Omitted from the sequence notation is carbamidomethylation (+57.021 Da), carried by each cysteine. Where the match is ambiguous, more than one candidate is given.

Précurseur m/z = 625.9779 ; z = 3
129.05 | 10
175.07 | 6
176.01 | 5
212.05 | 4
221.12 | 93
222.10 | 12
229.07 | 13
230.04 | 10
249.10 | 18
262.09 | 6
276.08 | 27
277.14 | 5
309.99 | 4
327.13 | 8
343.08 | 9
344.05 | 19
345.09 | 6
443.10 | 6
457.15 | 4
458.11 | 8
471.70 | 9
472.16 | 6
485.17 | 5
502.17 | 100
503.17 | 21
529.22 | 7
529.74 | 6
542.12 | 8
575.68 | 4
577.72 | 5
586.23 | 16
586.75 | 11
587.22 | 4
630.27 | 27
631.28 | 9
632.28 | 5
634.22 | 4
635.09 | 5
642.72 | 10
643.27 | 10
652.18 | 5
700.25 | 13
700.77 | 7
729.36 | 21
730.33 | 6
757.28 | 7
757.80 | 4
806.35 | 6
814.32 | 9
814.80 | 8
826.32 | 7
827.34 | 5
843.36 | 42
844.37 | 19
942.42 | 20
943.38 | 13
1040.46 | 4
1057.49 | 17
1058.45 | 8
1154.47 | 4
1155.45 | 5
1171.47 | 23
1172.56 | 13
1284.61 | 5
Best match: TFNNDLNDVNVKPETR, 99%
PTMs: none
Molecular formula: C79H126N24O29
Precursor error: -0.2 ppm
Explained intensity: 72%
Bonds covered: 13 of 15
From protein: Uncharacterized protein (Tery_3949, Q10XP7)
Residues: 2-17
Precursor neutral mass: 1874.912 Da
Order taken from the database: T1-F2, P13-E14
Peak assignments: 175.07 is y1, 221.12 is a2, 249.10 is b2, 276.08 is y2, 471.70 is y8^2+, 485.17 is y4-17, 502.17 is y4, 503.17 is y4 isotope, 529.22 is y9^2+, 586.23 is y10^2+, 630.27 is y5, 631.28 is y5 isotope, 643.27 is y11^2+, 700.25 is y12^2+, 729.36 is y6, 730.33 is y6 isotope, 757.28 is y13^2+, 814.32 is y14^2+, 826.32 is y7-17, 827.34 is y7-17 isotope, 843.36 is y7, 844.37 is y7 isotope, 942.42 is y8, 943.38 is y8 isotope, 1040.46 is y9-17, 1057.49 is y9, 1058.45 is y9 isotope, 1154.47 is y10-17, 1171.47 is y10, 1172.56 is y10 isotope, 1284.61 is y11

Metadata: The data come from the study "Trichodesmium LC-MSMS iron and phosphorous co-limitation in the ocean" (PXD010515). The biological material was derived from Trichodesmium erythraeum IMS101. Digestion enzyme: trypsin. The spectra were recorded on Orbitrap Fusion. Low-resolution MS/MS; allow 0.5 m/z on fragment masses.